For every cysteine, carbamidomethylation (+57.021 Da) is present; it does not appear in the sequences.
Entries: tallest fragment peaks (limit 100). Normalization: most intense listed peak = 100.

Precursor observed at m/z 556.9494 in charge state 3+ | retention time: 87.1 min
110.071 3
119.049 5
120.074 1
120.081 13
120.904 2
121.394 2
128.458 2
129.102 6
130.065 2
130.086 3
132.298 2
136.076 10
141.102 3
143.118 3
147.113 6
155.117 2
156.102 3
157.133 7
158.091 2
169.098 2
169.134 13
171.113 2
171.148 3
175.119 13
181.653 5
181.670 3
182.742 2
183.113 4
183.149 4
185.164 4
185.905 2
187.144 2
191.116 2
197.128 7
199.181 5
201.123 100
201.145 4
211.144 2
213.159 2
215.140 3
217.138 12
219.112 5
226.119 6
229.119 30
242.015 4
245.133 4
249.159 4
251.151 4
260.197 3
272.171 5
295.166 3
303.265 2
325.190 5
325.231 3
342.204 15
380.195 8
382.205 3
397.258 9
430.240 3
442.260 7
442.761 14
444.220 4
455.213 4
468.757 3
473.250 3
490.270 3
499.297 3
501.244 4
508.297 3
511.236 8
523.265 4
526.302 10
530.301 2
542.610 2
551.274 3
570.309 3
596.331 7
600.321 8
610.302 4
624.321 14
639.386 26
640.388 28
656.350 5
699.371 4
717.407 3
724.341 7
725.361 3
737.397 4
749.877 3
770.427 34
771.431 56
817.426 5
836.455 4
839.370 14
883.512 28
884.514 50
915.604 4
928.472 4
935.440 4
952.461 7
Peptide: FAAAGVTVIDNSSAW(+3.99)R
Match confidence: 40%
Competing matches: another sequence or form (prob. 60%)
Neutral mass: 1667.826 Da
Ion assignments: imm F (120.081); y1-NH3 (158.091); y1 (175.119); a2 (191.116); b2 (219.112); y4 (523.265); precursor-NH3 3+ (551.274); b7-H2O (600.321); y5 (610.302); b8-H2O (699.371); b8 (717.407); y6 (724.341); y7 (839.370); y8-NH3 (935.440); y8 (952.461)

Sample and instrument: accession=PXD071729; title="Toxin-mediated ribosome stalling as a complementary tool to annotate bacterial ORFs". The sample was prepared from Mycobacterium tuberculosis H37Rv. Cleavage enzyme: trypsin. Data were collected on Orbitrap Eclipse.